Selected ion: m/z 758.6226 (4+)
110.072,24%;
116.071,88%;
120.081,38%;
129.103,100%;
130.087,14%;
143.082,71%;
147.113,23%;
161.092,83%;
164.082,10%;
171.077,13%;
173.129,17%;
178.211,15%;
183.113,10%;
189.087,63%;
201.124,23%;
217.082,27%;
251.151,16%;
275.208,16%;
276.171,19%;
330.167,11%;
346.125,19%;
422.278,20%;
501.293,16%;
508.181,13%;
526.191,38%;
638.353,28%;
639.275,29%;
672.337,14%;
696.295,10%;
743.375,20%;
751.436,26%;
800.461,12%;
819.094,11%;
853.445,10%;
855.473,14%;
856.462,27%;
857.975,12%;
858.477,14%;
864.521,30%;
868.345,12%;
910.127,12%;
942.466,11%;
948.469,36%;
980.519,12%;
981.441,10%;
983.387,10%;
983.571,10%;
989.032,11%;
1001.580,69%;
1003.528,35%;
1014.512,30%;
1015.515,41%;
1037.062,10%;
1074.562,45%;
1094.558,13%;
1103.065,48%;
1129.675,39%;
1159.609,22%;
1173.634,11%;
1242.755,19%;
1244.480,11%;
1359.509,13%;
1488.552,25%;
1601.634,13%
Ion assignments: y_1 (147.113), y_2 (275.208), y_3 (422.278), y_5 (638.353), y_6 (751.436), y_6³⁺ (251.151), y_7 (864.521), y_8 (1001.580), y_8²⁺ (501.293), y_9 (1129.675), y_10 (1242.755), y_13²⁺ (800.461), y_14²⁺ (857.975), y_18²⁺ (1074.562), y_19²⁺ (1103.065), y_20²⁺ (1159.609), y_21³⁺ (819.094), y_24³⁺ (910.127), y_25³⁺ (948.469), b_2 (189.087), y_1-H2O (129.103), y_1-NH3 (130.087), y_8-H2O (983.571), y_19-NH3²⁺ (1094.558), b_2-H2O (171.077), a_2 (161.092), int IS-CO (173.129), int IS-H2O (183.113), int IS (201.124), int TN(deam) (217.082), int FK (276.171), int ISE (330.167), immonium H (110.072), immonium F (120.081), y_14²⁺ 13C (858.477)
Ranked matches:
* STN(deam)GDTHLGGDNFDDEIIKHLISEFKK: 90%
* STNGDTHLGGDNFDDEIIKHLISEFKK with an M+1 precursor: 10%
Deamidation and a 13C precursor both add about 1 Da.
Monoisotopic mass: 3030.4571 Da
Matched intensity: 61%
Stretches of unproven order: S1-T2, G4-T6, G10-F13, D15-I17, S23-E24

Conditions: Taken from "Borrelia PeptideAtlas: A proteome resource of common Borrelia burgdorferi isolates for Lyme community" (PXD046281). In terms of species, the sample is from Borreliella burgdorferi. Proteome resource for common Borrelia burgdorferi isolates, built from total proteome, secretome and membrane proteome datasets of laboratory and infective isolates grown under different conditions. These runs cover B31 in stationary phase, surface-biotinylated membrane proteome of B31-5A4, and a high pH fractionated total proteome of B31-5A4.